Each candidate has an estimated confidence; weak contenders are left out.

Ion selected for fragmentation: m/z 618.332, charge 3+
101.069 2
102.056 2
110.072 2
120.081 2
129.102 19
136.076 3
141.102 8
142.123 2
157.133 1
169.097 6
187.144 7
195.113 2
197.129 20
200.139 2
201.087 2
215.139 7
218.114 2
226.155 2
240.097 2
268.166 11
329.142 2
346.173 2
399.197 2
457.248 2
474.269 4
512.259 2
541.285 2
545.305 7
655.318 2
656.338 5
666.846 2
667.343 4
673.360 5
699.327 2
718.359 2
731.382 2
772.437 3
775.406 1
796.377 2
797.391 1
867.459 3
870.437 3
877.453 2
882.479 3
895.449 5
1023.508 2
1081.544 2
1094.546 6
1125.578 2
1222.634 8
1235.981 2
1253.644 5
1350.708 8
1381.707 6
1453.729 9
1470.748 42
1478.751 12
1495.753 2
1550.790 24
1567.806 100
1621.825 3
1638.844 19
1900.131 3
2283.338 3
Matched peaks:
y2: 218.114
y3: 346.173
y4: 474.269
y5: 545.305
y6: 673.360
y7: 772.437
y14: 1470.748
y15: 1567.806
y16: 1638.844
y17++: 870.437
b2: 215.139
b11: 1081.544
b11++: 541.285
b17++: 882.479
y2-NH3: 201.087
y3-NH3: 329.142
y4-NH3: 457.248
y6-NH3: 656.338
y14-NH3: 1453.729
y15-NH3: 1550.790
y15-H2O++: 775.406
y16-NH3: 1621.825
b2-H2O: 197.129
b3-H2O: 268.166
a2: 187.144
int AP-CO: 141.102
int AP: 169.097
int PP: 195.113
int AK: 200.139
immonium E: 102.056
Assignment: LTAPPGSKEAEVQAKQQA, probability 99%
Molecular formula: C79H133N23O28
Intensity explained: 71%
Residues the ladder does not order: P5-E11

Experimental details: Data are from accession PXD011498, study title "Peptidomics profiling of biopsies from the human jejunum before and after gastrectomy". Source species: Homo sapiens. Conditions of this sample: material: jejunum biopsy tissue; extract: peptides, guanidine HCl homogenate, acetonitrile precipitation, HLB solid phase extraction, reduced and alkylated. No enzymatic digestion preceded the measurement of these peptides. Data were collected on Q Exactive.